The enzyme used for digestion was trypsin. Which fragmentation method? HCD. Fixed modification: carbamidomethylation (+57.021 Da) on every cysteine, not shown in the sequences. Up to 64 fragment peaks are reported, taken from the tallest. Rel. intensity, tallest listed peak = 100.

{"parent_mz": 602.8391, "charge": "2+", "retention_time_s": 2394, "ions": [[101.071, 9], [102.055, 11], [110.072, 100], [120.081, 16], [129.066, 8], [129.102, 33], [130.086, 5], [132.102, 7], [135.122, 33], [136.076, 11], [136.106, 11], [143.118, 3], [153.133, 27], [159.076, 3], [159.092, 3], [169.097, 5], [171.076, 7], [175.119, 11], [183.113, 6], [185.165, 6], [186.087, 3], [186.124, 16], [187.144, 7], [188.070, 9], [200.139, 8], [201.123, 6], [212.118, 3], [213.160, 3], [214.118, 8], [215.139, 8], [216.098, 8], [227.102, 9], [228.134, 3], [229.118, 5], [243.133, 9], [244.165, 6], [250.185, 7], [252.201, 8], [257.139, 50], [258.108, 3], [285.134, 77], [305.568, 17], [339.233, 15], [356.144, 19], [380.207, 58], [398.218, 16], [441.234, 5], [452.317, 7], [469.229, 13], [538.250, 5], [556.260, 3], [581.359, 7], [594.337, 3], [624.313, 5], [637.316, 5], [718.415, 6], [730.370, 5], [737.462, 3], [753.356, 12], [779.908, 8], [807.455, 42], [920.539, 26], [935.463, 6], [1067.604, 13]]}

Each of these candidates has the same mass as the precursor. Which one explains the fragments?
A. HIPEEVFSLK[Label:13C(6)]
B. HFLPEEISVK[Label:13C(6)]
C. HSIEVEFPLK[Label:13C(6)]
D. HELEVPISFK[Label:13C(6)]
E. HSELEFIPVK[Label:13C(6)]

B

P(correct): 99%
Peak labels:
153.133 y1 +K[Label:13C(6)]
252.201 y2 +V
339.233 y3 +S
452.317 y4 +I
581.359 y5 +E
807.455 y7 +PE
920.539 y8 +L
1067.604 y9 +F
285.134 b2 +HF
398.218 b3 +L
624.313 b5 +PE
753.356 b6 +E
135.122 y1-H2O
136.106 y1-NH3
380.207 b3-H2O
935.463 b8-H2O
257.139 a2
183.113 IS-H2O internal
201.123 IS internal
215.139 EI-CO internal
227.102 PE internal
243.133 EI internal
356.144 PEE internal
469.229 LPEE internal
556.260 PEEIS internal
102.055 immonium E
110.072 immonium H
120.081 immonium F